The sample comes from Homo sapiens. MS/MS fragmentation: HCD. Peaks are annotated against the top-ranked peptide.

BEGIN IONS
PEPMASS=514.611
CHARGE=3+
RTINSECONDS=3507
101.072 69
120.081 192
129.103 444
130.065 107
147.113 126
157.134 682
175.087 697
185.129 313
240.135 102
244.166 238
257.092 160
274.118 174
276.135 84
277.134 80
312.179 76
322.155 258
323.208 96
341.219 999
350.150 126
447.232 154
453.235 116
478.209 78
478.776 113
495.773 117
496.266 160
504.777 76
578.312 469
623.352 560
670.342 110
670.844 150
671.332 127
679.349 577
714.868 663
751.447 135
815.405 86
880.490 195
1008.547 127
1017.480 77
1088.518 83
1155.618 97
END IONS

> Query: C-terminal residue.
Lysine, symbol K.

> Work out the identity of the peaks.
341.219 is y(3) | 157.134 is a(2) | 714.868 is y(12)++ | 679.349 is y(11)++ | 623.352 is y(6) | 129.103 is y(1)-H2O | 185.129 is b(2) | 322.155 is internal WY-CO | 244.166 is y(2) | 880.490 is y(8) | 496.266 is y(9)-NH3++ | 751.447 is y(7) | 1008.547 is y(9) | 350.150 is internal WY | 147.113 is y(1) | 453.235 is y(11)+++ | 323.208 is y(3)-H2O | 478.209 is internal WYQ | 504.777 is y(9)++ | 312.179 is y(6)++ | 101.072 is imm. Q

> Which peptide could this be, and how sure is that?
LAWYQQ(deam)KPGQPPK
Probability correct: 95%